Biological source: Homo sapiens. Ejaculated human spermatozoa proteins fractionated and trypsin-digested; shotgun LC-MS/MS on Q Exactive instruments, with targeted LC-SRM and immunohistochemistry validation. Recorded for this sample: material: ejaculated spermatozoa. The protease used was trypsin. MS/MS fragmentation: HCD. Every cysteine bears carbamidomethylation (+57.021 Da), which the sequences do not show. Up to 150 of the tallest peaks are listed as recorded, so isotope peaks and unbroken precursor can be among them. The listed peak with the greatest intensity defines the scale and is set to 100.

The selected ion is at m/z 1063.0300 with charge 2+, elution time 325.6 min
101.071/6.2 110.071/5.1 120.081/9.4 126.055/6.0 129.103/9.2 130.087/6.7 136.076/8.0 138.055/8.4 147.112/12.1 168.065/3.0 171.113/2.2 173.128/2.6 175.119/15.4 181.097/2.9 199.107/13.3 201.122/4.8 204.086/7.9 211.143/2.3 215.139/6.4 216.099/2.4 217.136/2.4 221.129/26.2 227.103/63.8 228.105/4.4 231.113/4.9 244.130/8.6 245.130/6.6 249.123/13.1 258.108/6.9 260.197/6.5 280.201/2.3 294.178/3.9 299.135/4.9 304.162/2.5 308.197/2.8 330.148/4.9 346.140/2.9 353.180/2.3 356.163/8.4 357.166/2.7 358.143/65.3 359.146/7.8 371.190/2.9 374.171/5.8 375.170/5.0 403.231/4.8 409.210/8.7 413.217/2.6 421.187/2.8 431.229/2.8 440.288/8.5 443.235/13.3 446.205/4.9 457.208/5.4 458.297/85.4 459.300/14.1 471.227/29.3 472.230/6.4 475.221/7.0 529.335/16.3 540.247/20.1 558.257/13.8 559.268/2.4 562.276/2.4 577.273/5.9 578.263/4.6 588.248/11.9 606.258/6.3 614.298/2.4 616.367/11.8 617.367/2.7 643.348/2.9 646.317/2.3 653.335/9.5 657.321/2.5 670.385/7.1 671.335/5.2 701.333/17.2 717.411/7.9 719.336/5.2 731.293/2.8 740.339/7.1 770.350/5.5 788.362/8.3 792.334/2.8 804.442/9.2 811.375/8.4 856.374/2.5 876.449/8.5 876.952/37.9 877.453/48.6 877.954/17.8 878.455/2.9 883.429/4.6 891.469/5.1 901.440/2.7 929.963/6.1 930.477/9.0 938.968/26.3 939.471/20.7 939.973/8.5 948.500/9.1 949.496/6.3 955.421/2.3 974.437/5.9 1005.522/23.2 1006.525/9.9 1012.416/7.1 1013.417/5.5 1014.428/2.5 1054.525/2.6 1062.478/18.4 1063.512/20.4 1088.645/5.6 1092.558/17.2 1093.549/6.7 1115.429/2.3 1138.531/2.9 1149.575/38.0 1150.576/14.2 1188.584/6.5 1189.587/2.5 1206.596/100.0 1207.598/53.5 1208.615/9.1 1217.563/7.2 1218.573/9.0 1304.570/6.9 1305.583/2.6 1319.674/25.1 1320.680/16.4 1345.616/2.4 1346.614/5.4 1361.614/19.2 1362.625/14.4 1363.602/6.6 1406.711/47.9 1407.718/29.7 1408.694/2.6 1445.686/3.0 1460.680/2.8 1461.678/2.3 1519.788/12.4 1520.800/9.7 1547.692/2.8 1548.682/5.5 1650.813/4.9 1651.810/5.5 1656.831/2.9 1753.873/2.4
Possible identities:
1) TFPEMLSLGGSGGSSTSAPTIK: almost certain
PTMs: none; Calculated monoisotopic mass: 2124.0409 Da; Mass error: +2.1 ppm; Intensity explained: 65%; Bond coverage: 18 of 21; Protein: Spermatogenesis-associated protein 31D1 (SPATA31D1, Q6ZQQ2); Location: 323-344; Observed mass: 2124.045 Da
Annotated peaks:
120.081	immonium F
129.103	y1-H2O
130.087	y1-NH3
147.112	y1
171.113	int LG
173.128	int LS-CO
181.097	int PT-H2O
199.107	int PT
201.122	int LS
215.139	int TI
221.129	a2
227.103	int PE
228.105	int PE iso1
231.113	b2-H2O
245.130	int FP
249.123	b2
260.197	y2
356.163	int FPE-H2O
357.166	int FPE-H2O iso1
358.143	int PEM
359.146	int PEM iso1
374.171	int FPE
440.288	y4-H2O
457.208	b4-H2O
458.297	y4
459.300	y4 iso1
471.227	int PEML
472.230	int PEML iso1
475.221	b4
529.335	y5
558.257	int PEMLS
578.263	a5
588.248	b5-H2O
606.258	b5
616.367	y6
617.367	y6 iso1
701.333	b6-H2O
717.411	y7
719.336	b6
788.362	b7-H2O
804.442	y8
891.469	y9
901.440	b8-H2O
929.963	y20-H2O²⁺
930.477	y10-H2O
938.968	y20²⁺
939.471	y20²⁺ iso1
939.973	y20²⁺ iso2
948.500	y10
949.496	y10 iso1
1005.522	y11
1006.525	y11 iso1
1092.558	y12
1149.575	y13
1150.576	y13 iso1
1188.584	y14-H2O
1189.587	y14-H2O iso1
1206.596	y14
1207.598	y14 iso1
1319.674	y15
1320.680	y15 iso1
1406.711	y16
1407.718	y16 iso1
1519.788	y17
1520.800	y17 iso1